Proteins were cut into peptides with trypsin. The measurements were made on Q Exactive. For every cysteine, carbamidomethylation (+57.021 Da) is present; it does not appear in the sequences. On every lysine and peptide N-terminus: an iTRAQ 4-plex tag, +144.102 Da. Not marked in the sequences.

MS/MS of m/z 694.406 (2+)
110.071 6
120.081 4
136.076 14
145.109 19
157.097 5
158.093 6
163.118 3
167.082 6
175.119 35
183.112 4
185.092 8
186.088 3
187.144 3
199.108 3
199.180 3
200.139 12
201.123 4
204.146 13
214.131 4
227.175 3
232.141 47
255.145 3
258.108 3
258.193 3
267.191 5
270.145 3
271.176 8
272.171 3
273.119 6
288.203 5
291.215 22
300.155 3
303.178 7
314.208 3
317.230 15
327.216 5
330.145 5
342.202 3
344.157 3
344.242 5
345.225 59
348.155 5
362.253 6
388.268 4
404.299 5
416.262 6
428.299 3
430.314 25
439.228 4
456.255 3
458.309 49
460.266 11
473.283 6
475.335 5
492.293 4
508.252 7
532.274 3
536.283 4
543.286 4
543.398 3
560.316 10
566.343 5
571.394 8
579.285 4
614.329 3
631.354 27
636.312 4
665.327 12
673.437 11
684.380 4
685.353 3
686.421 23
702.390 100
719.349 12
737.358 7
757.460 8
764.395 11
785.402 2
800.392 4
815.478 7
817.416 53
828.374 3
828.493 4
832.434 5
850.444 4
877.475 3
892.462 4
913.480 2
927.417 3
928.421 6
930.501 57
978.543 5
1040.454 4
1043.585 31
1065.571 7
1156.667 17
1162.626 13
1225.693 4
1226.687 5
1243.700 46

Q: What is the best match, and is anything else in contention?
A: SLLLDAASGQLR
Est. probability: 99%
Runners-up: -

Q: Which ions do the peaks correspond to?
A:
m/z 175.119: y(1)
m/z 288.203: y(2)
m/z 416.262: y(3)
m/z 473.283: y(4)
m/z 560.316: y(5)
m/z 631.354: y(6)
m/z 702.390: y(7)
m/z 817.416: y(8)
m/z 930.501: y(9)
m/z 1043.585: y(10)
m/z 1156.667: y(11)
m/z 232.141: b(1)
m/z 345.225: b(2)
m/z 458.309: b(3)
m/z 571.394: b(4)
m/z 686.421: b(5)
m/z 757.460: b(6)
m/z 828.493: b(7)
m/z 158.093: y(1)-NH3
m/z 271.176: y(2)-NH3
m/z 456.255: y(4)-NH3
m/z 543.286: y(5)-NH3
m/z 614.329: y(6)-NH3
m/z 684.380: y(7)-H2O
m/z 800.392: y(8)-NH3
m/z 913.480: y(9)-NH3
m/z 327.216: b(2)-H2O
m/z 204.146: a(1)
m/z 317.230: a(2)
m/z 430.314: a(3)
m/z 543.398: a(4)
m/z 186.088: internal GQ
m/z 199.180: internal LL-CO
m/z 227.175: internal LL
m/z 258.108: internal DAA
m/z 273.119: internal SGQ
m/z 300.155: internal LDA
m/z 342.202: internal LLD
m/z 344.157: internal ASGQ
m/z 145.109: intact tag

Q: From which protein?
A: Putative phospholipase B-like 2 (Plbd2, Q3TCN2), residues 68 to 79.

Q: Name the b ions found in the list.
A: b1, b2, b3, b4, b5, b6 and b7.